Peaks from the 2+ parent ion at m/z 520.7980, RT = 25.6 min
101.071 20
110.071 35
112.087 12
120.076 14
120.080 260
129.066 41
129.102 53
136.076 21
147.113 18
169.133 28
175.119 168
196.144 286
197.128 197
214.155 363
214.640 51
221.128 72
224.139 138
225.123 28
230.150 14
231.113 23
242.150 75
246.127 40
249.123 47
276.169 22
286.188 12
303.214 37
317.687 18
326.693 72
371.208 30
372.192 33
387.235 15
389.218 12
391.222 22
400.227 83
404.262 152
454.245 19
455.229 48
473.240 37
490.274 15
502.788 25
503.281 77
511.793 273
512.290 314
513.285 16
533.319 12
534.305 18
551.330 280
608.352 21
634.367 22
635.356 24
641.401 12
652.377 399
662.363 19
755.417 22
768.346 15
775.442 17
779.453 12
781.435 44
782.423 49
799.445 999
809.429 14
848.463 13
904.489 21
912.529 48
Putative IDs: {"QIFTFTKR": "high"}
Elemental formula: C49H77N13O12; Theoretical neutral mass: 1039.5815 Da; Share of listed intensity explained: 79%; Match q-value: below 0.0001
Assigned peaks: 799.445 [y6]; 652.377 [y5]; 214.155 [a2]; 512.290 [p-NH3^2]; 551.330 [y4]; 511.793 [p-H2O^2]; 120.080 [Imm-F]; 175.119 [y1]; 404.262 [y3]; 224.139 [b2-H2O]; 400.227 [y6^2]; 242.150 [b2]; 326.693 [y5^2]; 221.128 [int FT-CO]; 782.423 [y6-NH3]; 912.529 [y7]; 249.123 [int FT]; 781.435 [y6-H2O]; 473.240 [b4-NH3]; 303.214 [y2]; 372.192 [b3-NH3]; 371.208 [b3-H2O]; 225.123 [b2-NH3]; 635.356 [y5-NH3]; 231.113 [int FT-H2O]; 634.367 [y5-H2O]; 391.222 [y6-H2O^2]; 276.169 [y4^2]; 101.071 [a1]; 534.305 [y4-NH3]; 317.687 [y5-H2O^2]; 387.235 [y3-NH3]; 230.150 [int TK]; 848.463 [b7-H2O]; 112.087 [Imm-R-NH3]; 533.319 [y4-H2O]; 389.218 [b3]; 286.188 [y2-NH3]

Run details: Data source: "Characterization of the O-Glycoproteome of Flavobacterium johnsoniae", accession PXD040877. The analysed material came from Flavobacterium johnsoniae UW101. Sample details: strain: UW101; extract: SDS-PAGE gel bands, trypsin digest. enzyme=trypsin. Instrument: Orbitrap Fusion Lumos.